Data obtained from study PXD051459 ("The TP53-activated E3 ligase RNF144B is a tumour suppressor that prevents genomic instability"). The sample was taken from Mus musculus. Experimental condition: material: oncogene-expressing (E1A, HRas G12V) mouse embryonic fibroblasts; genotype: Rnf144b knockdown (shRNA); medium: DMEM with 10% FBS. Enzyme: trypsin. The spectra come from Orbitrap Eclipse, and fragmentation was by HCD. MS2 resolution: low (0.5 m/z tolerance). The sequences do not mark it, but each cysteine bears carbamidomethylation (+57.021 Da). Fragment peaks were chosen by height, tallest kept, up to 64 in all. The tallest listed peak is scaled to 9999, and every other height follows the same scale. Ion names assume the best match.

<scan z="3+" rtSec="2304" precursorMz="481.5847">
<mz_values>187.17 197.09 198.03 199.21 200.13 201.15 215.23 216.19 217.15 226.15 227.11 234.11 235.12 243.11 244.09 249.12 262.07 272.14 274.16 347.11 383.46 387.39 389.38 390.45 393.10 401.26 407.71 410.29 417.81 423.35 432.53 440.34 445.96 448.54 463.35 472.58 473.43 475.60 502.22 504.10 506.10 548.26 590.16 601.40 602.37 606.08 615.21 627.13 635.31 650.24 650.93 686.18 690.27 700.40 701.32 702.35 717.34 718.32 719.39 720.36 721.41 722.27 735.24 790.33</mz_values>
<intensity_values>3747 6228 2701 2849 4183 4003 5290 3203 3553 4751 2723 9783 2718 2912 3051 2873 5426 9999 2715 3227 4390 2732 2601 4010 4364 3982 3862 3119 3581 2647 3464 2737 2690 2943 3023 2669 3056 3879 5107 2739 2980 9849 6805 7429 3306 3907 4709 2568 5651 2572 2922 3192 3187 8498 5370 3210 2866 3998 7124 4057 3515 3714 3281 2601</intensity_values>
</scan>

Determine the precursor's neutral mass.
1441.732 Da, calculated as (m/z − 1.00728) × 3.

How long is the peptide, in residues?
Number of residues: 14.

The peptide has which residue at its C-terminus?
Arginine, written R.

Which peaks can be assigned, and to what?
- 197.09: b4^2
- 272.14: y2
- 393.10: b4
- 401.26: y3
- 448.54: b10^2
- 475.60: prec-18^3
- 548.26: y4
- 635.31: y5
- 650.24: b7
- 722.27: y6

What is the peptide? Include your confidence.
ALAHISGASSFEPR
Probability: 99%